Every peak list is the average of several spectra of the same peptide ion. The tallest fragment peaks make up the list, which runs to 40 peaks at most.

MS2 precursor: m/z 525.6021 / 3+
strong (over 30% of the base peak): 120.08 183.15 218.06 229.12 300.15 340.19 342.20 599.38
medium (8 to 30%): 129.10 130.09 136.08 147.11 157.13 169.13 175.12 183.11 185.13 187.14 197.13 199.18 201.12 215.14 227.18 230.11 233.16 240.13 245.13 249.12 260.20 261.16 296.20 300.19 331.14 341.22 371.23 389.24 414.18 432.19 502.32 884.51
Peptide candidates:
1) GC(cam)LTQMGDIPLEIK: secure, 99%
PTMs: carbamidomethylation on C2; Elemental formula: C67H115N17O22S2; Monoisotopic mass: 1573.7844 Da
Ions assigned: 129.10 y1-H2O; 130.09 y1-NH3; 147.11 y1; 218.06 b2; 260.20 y2; 300.19 y5 2+; 331.14 b3; 340.19 int PLE; 371.23 y3-H2O; 389.24 y3; 414.18 b4-H2O; 432.19 b4; 502.32 y4; 599.38 y5; 884.51 y8

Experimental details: This sample is of Escherichia coli origin. How were the ions fragmented? By HCD.